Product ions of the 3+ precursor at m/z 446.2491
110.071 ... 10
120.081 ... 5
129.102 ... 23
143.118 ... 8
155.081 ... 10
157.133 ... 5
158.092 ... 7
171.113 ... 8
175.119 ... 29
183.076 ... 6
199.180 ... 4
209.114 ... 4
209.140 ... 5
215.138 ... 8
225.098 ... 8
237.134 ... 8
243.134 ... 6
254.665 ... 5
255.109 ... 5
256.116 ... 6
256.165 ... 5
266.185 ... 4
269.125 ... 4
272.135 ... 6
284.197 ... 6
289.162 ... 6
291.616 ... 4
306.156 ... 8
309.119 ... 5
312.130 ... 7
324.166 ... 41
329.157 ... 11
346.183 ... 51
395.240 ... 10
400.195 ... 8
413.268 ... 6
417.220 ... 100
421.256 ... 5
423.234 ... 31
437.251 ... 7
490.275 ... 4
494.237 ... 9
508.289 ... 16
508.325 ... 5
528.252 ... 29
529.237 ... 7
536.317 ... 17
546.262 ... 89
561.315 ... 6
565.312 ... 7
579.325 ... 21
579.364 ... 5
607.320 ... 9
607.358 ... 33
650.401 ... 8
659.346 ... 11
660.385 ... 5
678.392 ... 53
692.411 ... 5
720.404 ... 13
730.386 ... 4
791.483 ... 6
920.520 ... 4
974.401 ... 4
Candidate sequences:
1. VSHVLAALQ[Deamidated]AGNR: 0.99
PTMs: deamidation on Q9 | Chemical formula: C57H97N19O18 | Monoisotopic mass: 1335.7259 Da | Explained intensity: 72% | Species: Homo sapiens | Precursor neutral mass: 1335.725 Da
Fragment ions: y1 at 175.119, y2 at 289.162, y3 at 346.183, y4 at 417.220, y4++ at 209.114, y5 at 546.262, y6 at 659.346, y7 at 730.386, b3 at 324.166, b4 at 423.234, b5 at 536.317, b6 at 607.358, b7 at 678.392, b8 at 791.483, b9 at 920.520, y1-NH3 at 158.092, y2-NH3 at 272.135, y3-NH3 at 329.157, y4-NH3 at 400.195, y5-NH3 at 529.237, b3-H2O at 306.156, b7-H2O at 660.385, a4 at 395.240, a5 at 508.325, a6 at 579.364, a7 at 650.401, int(HV-CO) at 209.140, int(LQ[Deamidated]-CO) at 215.138, int(SH) at 225.098, int(HV) at 237.134, int(LQ[Deamidated]) at 243.134, int(LAA) at 256.165, int(VLA) at 284.197, int(HVLA) at 421.256, int(SHVL) at 437.251, immonium H at 110.071

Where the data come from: The sample originates from Homo sapiens. Sample conditions: clinical group: histologically normal; time: adult; material: platelets; extract: SDS-PAGE gel protein fractionation; method: gel fractionation, LTQ Orbitrap Elite; fraction: 03. Protease: trypsin. Spectra were acquired by HCD fragmentation.